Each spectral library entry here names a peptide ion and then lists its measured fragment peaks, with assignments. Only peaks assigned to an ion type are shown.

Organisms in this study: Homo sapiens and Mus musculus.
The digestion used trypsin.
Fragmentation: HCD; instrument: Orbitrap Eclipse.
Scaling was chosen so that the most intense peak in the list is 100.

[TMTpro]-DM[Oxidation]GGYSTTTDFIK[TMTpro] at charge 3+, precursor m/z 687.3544
120.081 18 F immonium
136.076 38 Y immonium
305.215 8 tag ion
420.242 20 b1
451.320 100 y1
564.404 47 y2
567.277 6 b2
617.322 19 b4-CH4SO
624.299 8 b3
681.320 71 b4
711.473 20 y3
780.385 17 b5-CH4SO
816.388 18 a5
826.499 14 y4
844.383 45 b5
867.417 11 b6-CH4SO
913.404 9 b6-H2O
927.547 7 y5
931.415 18 b6
1014.452 7 b7-H2O
1032.462 5 b7
1285.585 7 b10-CH4SO
1349.584 5 b10
Conf.: 99%

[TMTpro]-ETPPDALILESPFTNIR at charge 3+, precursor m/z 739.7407
120.081 6 F immonium
175.119 16 y1
199.180 7 int. LI-CO
216.098 4 int. TN
217.133 6 int. PF-CO
227.175 5 int. LI
243.134 6 int. LE
245.128 6 int. PF
305.214 5 tag ion
310.140 35 int. PPD
316.682 10 y5-H2O++
346.176 5 int. PFT
381.177 16 int. PPDA
385.219 6 y3-NH3
434.257 29 b1
460.219 5 int. PFTN
494.261 6 int. PPDAL
503.294 7 y4
507.310 5 a2
517.294 21 b2-H2O
535.305 100 b2
650.362 7 y5
730.388 6 y6-NH3
747.415 47 y6
834.447 53 y7
844.437 54 b5
915.474 87 b6
945.478 8 y8-H2O
963.489 48 y8
1000.563 5 a7
1028.558 43 b7
1076.573 47 y9
1189.657 13 y10
Conf.: 99%

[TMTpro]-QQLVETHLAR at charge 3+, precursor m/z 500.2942
158.092 5 y1-NH3
175.119 30 y1
223.156 7 int. HL-CO
239.114 15 int. TH
246.156 12 y2
248.653 11 y4++
251.150 12 int. HL
305.215 25 tag ion
350.146 12 int. ETH-H2O
352.198 9 int. THL
359.241 21 y3
368.157 14 int. ETH
405.279 14 a1
433.273 96 b1
479.273 5 y4-NH3
481.241 5 int. ETHL
496.300 19 y4
533.337 18 a2
561.332 100 b2
597.347 31 y5
646.421 11 a3
674.416 27 b3
708.379 11 y6-H2O
726.390 46 y6
825.458 30 y7
938.542 7 y8
Conf.: 99%

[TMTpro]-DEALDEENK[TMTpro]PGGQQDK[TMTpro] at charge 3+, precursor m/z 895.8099
305.214 89 tag ion
340.161 9 int. PGGQ
420.241 50 b1
451.320 66 y1
468.220 7 int. PGGQQ
521.289 10 a2
547.352 7 int. NK[TMTpro]
549.284 50 b2
566.347 27 y2
583.247 23 int. PGGQQD
592.326 15 a3
620.321 54 b3
694.405 20 y3
705.409 8 a4
733.405 21 b4
805.439 11 y4-NH3
848.431 72 b5
936.508 13 y6
977.474 23 b6
1015.548 11 y7-H2O
1033.558 100 y7
1106.516 17 b7
1220.561 25 b8
Conf.: 99%

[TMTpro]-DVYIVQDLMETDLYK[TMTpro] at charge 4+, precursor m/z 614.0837
136.076 50 Y immonium
201.123 8 int. DL-CO
228.134 6 int. VQ
229.118 7 int. DL
233.095 3 int. ME-CO
244.093 18 int. QD
261.090 10 int. ME
305.215 7 tag ion
307.695 4 y2++
343.161 18 int. VQD
357.177 8 int. QDL
420.242 32 b1
451.320 75 y1
456.245 4 int. IVQD
491.315 7 a2
519.310 46 b2
654.378 12 a3
682.373 100 b3
727.467 7 y3
767.462 7 a4
795.457 70 b4
842.493 5 y4
894.525 22 b5
943.541 5 y5
1137.610 12 b7
Conf.: 99%